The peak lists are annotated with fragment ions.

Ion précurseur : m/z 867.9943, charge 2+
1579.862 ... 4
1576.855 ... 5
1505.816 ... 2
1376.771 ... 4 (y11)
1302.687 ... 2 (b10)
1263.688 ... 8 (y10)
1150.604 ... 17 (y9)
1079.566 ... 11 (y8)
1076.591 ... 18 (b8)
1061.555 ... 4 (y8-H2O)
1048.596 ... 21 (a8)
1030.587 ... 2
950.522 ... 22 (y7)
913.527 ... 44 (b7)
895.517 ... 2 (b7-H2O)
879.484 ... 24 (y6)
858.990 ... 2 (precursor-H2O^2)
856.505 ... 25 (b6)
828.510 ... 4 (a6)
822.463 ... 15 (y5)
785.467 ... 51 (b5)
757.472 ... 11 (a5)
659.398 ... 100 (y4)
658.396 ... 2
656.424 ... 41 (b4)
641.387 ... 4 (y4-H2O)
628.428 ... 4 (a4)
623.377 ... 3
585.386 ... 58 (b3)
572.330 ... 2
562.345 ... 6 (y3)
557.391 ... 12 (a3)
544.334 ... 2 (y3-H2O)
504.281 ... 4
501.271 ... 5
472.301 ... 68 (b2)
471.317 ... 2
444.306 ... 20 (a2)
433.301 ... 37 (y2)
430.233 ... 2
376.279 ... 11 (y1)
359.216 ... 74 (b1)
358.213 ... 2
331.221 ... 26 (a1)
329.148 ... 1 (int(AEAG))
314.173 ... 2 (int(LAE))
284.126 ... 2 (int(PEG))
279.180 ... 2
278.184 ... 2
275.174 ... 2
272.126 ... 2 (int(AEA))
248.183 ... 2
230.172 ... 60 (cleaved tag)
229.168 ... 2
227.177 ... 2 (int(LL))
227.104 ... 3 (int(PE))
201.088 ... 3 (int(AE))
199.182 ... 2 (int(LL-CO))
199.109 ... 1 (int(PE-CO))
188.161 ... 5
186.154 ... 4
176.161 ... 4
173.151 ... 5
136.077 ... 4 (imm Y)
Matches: {"[TMT6plex]-ELLAEAGYPEGK[TMT6plex]": "confident"}
Mass error: +7.8 ppm | Bonds covered: 11 of 11 | Protein match: Extracellular solute-binding protein family 5 (Dhaf_3016, B8FZX8) | Residues: 376-387 | Measured neutral mass: 1733.974 Da | Order not fixed by the main ion series: none

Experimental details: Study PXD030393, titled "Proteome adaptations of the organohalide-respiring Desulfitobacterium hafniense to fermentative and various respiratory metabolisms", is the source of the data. Sample species: Desulfitobacterium hafniense DCB-2. The sample: strain: DCB-2; material: cells; extract: OFF-Gel peptide fraction; fraction: 01. Digestion enzyme: trypsin. The instrument was Orbitrap Fusion Lumos, and the fragmentation method was HCD.